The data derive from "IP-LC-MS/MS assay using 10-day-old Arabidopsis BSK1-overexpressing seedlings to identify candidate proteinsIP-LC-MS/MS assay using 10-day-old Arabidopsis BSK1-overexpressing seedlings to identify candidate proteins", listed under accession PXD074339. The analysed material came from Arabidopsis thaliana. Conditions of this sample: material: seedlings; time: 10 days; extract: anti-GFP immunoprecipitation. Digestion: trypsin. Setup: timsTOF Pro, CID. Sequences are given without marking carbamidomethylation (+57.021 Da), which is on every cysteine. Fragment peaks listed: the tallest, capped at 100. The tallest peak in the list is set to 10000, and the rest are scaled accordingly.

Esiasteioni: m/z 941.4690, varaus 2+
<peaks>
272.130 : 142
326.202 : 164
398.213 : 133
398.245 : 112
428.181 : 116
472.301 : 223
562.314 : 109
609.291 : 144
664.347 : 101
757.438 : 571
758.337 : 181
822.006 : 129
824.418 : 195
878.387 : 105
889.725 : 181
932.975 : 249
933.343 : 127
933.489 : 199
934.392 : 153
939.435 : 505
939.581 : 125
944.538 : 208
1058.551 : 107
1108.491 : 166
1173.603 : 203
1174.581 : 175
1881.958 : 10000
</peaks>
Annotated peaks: y10 = 1058.551; b8 = 939.435; b10-17 = 1108.491; parent-17^2 = 932.975
Candidate sequences:
- KSQFAFDDSVPSTPLSR: 60%